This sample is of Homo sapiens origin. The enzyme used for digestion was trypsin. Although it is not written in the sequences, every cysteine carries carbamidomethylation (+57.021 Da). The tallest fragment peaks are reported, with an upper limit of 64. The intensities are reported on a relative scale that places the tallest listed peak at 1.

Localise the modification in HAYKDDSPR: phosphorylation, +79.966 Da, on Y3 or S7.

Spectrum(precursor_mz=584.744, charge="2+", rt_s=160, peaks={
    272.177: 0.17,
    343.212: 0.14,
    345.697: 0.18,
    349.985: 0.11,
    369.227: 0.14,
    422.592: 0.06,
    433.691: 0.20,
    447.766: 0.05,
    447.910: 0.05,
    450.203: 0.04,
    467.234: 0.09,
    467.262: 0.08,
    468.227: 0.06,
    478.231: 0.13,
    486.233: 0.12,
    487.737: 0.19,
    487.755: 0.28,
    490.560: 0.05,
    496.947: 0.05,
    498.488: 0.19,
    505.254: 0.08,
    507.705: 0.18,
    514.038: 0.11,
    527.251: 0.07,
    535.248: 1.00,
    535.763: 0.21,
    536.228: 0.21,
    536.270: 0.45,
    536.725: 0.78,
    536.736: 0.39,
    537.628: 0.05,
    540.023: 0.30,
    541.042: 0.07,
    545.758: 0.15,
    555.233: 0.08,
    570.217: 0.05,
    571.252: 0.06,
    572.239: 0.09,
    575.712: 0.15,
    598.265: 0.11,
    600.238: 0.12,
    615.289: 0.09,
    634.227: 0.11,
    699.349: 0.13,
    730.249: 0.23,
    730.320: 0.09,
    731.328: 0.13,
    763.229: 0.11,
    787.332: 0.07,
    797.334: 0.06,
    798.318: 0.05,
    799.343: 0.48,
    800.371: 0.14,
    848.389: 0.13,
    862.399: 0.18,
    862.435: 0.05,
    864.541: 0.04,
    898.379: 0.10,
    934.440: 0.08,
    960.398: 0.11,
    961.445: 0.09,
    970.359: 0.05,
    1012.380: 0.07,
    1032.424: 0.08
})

ion(s): b5 at 615.289, b6 at 730.320 and y6 at 797.334 | fits: S7 | does not fit: Y3. The modified residue is S7: HAYKDDS(ph)PR.

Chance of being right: 99%
Ion assignments:
b7-H3PO4: 799.343
parent-H3PO4^2: 535.763
y7-H3PO4: 862.399
y8-NH3^2: 507.705
y6-H3PO4: 699.349
b5-NH3: 598.265
y7: 960.398
b5: 615.289
b6: 730.320
y8-H3PO4^2: 467.234
y5-H3PO4: 571.252
y6: 797.334